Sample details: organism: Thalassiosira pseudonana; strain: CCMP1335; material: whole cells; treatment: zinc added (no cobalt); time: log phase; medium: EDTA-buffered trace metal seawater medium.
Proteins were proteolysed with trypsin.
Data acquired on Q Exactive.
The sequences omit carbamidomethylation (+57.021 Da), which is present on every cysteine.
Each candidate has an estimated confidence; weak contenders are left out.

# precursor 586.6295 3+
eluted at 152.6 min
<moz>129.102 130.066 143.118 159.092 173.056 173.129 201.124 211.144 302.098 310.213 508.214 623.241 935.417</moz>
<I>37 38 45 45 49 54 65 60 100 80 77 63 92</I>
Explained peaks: y5 at 508.214; y6 at 623.241; y10 at 935.417; b2 at 173.056; b3 at 302.098; y1-H2O at 129.102; int(PI) at 211.144; int(VPI) at 310.213
Suggested sequence: DGEVPIVIGLAADSGCGK
How sure: 90%
Mods: only the fixed ones; Precursor error: +0.1 ppm; Matched intensity: 69%; Cleavages seen: 5 of 17; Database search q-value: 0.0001; Protein match: Phosphoribulokinase (PRK1, B8BZ40); Position in protein: 34-51; Observed mass: 1756.867 Da